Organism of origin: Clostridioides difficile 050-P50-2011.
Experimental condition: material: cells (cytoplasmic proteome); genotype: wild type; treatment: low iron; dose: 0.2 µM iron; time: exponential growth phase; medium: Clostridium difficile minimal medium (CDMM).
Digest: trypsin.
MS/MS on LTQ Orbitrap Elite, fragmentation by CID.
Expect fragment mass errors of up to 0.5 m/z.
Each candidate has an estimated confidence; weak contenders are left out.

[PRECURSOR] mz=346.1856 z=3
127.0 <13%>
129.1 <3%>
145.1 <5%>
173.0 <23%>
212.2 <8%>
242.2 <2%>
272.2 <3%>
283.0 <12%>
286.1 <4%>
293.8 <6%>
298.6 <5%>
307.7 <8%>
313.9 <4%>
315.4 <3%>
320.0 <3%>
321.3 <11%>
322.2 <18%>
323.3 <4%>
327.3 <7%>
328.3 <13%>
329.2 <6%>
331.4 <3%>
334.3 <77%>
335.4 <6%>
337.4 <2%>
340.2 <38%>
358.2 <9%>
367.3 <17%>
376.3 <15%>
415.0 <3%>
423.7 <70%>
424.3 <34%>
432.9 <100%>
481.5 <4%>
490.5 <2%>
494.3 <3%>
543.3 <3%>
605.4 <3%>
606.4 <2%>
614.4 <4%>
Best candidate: GDLKEATFR 99%
Theoretical neutral mass: 1035.5349 Da
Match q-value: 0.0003
Order not shown by the fragments: K4-E5, F8-R9
Labelled peaks: [(145.1, "a2"), (173.0, "b2"), (212.2, "y3^2+"), (272.2, "b5^2+"), (286.1, "b3"), (307.7, "b6^2+"), (322.2, "y2"), (340.2, "precursor-H2O^3+"), (358.2, "b7^2+"), (367.3, "y6-H2O^2+"), (376.3, "y6^2+"), (432.9, "y7^2+"), (490.5, "y8^2+"), (494.3, "y4"), (543.3, "b5"), (614.4, "b6")]